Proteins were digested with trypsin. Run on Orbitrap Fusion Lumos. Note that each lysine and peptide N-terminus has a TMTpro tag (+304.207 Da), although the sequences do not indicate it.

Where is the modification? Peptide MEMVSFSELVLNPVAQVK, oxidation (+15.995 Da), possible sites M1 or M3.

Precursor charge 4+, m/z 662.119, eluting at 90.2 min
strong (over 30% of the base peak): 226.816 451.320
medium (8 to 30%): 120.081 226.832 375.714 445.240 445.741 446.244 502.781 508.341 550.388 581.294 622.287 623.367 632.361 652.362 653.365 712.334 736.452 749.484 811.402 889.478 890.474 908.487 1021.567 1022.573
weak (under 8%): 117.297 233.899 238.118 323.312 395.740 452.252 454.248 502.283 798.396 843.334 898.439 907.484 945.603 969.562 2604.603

The modification lies on M1, hence M(+15.99)EMVSFSELVLNPVAQVK. Checked against b1 at 452.252 and b2 at 581.294: M1 fits, no fit for M3.

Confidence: confident, 99%
What each peak is: 120.081 immonium F | 451.320 y1 | 452.252 b1 | 550.388 y2 | 581.294 b2 | 712.334 b3 | 749.484 y4 | 811.402 b4 | 898.439 b5 | 945.603 y6